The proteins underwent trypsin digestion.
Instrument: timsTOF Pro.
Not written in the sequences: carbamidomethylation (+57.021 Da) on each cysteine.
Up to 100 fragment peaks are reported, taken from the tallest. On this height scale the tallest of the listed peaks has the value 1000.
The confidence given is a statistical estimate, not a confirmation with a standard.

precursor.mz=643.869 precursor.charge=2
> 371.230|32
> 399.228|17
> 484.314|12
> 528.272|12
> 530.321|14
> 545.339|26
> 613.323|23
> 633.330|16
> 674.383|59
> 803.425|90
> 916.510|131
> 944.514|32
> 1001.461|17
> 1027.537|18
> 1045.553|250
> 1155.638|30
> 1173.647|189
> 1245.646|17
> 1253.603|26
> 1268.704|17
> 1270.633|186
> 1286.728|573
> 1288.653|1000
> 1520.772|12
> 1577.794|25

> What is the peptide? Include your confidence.
IKELEEELKR
ID confidence: 99%
Close rivals: none close

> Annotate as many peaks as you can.
371.230 [b3], 484.314 [b4], 545.339 [y4], 674.383 [y5], 803.425 [y6], 916.510 [y7], 1027.537 [y8-H2O], 1045.553 [y8], 1155.638 [y9-H2O], 1173.647 [y9], 1286.728 [p]